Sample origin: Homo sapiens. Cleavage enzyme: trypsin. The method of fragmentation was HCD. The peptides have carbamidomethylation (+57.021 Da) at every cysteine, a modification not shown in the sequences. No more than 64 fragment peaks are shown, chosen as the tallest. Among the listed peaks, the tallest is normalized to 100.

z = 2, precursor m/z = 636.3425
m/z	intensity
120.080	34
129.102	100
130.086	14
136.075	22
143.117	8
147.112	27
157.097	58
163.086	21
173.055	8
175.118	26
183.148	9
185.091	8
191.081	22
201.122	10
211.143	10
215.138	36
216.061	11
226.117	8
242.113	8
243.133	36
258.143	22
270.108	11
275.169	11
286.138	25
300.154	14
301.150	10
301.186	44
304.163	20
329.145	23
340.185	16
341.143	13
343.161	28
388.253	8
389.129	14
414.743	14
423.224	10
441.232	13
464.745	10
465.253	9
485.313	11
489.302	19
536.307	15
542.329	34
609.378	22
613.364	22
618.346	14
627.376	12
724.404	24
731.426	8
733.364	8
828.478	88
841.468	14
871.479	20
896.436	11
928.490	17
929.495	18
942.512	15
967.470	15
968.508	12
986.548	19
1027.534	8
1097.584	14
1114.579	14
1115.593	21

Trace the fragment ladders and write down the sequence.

For the precursor at m/z 636.3425 in charge state 2+, the neutral mass is 1270.670 Da.

For the y series, read from the C-terminus and start from water plus a proton (19.018):
y1 147.112: +128.094 = K
y2 275.169: +128.057 = Q
y3 388.253: +113.084 = L/I
y4 489.302: +101.049 = T
y5 618.346: +129.044 = E
y6 731.426: +113.080 = L/I
y7 828.478: +97.052 = P
y9 986.548: +158.070 = a gap, perhaps A + S, or G + T
y10 1115.593: +129.045 = E
MH+ minus the last y ion: 156.08 = a gap, perhaps R, or G + V

b series (read from the N-terminus; start 1.007, a proton):
b(n) 157.097: +156.090 = a gap, perhaps R, or G + V
b(n) 286.138: +129.041 = E
b(n) 343.161: +57.023 = G

Across the two ladders, b 343.161 to the complement of y 828.478: 101.05 = T

Combined: {156.090}EGTPLETLQK. These steps give only the mass of each gap. Any L could be I.

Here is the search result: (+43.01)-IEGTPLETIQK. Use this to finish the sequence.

Gap 156.090 -> (+43.01)-I (156.090)
Its calculated mass is 1270.677 Da, and the precursor gives 1270.670.

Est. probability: 0.99
Labelled peaks: {"a1+": 129.102, "y1-NH3+": 130.086, "y1+": 147.112, "b1+": 157.097, "a2+": 258.143, "y2+": 275.169, "b2+": 286.138, "int. PLE": 340.185, "b3+": 343.161, "y3+": 388.253, "y7++": 414.743, "int. TPLE": 441.232, "y4+": 489.302, "y5+": 618.346, "y6+": 731.426, "y7+": 828.478, "y9+": 986.548, "y10-H2O+": 1097.584, "y10+": 1115.593}